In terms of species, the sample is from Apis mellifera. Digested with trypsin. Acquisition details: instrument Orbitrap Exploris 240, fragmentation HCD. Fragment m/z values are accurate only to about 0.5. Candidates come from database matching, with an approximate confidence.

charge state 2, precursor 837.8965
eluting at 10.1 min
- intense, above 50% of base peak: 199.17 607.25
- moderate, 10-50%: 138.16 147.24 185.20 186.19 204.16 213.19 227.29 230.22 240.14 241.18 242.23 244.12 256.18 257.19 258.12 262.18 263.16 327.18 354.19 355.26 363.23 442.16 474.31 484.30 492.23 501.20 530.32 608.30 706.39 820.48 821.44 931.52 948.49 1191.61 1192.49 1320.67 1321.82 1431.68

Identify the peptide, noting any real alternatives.
IIQENEQNVDETDK (0.99)

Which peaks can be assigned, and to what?
147.24 → y1
199.17 → a2
227.29 → b2
244.12 → y2-18
262.18 → y2
327.18 → a3
355.26 → b3
363.23 → y3
474.31 → y4-18
484.30 → b4
492.23 → y4
530.32 → y9-18^2+
607.25 → y5
608.30 → y5 iso1
706.39 → y6
820.48 → y7
821.44 → y7 iso1
931.52 → y8-17
948.49 → y8
1191.61 → y10
1192.49 → y10 iso1
1320.67 → y11
1321.82 → y11 iso1
1431.68 → y12-17